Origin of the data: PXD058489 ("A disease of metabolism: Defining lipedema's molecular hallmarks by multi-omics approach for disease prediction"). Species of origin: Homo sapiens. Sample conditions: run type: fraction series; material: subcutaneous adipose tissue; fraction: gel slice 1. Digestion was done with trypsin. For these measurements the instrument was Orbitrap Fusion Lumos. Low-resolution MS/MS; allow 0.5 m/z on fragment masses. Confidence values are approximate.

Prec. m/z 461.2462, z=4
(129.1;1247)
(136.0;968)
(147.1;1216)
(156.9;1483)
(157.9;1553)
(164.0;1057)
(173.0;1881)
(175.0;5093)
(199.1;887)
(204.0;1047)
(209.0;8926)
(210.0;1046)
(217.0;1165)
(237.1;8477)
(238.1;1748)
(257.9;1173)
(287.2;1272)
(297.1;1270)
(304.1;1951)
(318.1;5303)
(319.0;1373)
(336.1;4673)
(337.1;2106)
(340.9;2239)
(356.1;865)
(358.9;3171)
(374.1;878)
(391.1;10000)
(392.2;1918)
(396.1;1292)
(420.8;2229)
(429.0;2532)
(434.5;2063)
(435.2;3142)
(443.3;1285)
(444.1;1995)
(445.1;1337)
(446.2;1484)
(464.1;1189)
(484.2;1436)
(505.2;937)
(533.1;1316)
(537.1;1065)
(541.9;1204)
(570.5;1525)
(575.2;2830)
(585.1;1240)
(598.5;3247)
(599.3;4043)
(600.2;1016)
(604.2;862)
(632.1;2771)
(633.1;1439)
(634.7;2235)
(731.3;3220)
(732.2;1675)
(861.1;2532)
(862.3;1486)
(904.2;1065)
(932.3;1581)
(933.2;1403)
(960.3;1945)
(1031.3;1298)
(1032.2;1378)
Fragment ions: y1+ 175.0, a2+ 209.0, b4++ 217.0, b2+ 237.1, y2+ 304.1, b3-H2O+ 318.1, b3+ 336.1, y3-NH3+ 374.1, y3+ 391.1, y3+ 13C 392.2, b8++ 435.2, y4-H2O+ 444.1, b9++ 484.2, b10++ 541.9, b11++ 570.5, y5+ 575.2, b12++ 599.3, b7+ 731.3, b7+ 13C 732.2
Proposed peptide: HVVPAQVHVN(+0.98)GGALASER
Conf.: 80%